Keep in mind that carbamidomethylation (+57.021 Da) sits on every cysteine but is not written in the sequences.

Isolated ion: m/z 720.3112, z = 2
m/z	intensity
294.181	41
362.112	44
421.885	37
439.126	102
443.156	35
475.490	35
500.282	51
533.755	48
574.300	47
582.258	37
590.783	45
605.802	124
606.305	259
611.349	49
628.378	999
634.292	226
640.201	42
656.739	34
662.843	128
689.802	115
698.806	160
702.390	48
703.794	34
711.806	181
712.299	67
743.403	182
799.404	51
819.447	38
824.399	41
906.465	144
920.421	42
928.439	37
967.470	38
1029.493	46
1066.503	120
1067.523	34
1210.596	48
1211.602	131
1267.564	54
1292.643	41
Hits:
* (carb)-ESNCYDPERVK [0.99]
Intensity explained: 55%
Precursor neutral mass: 1438.608 Da
Order taken from the database: P7-K11
Peak identities: {"y5+": 628.378, "y6+": 743.403, "y7+": 906.465, "y8+": 1066.503, "y8++": 533.755, "y9++": 590.783, "y10+": 1267.564, "y10++": 634.292, "y5-NH3+": 611.349, "y9-NH3++": 582.258, "p-NH3++": 711.806, "internal SNC": 362.112, "internal CYD": 439.126}

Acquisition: The analysed material came from Homo sapiens. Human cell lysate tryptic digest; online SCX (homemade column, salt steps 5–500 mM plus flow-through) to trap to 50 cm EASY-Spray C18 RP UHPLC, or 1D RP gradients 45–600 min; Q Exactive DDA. The digesting enzyme was trypsin. Fragment ions were generated by HCD.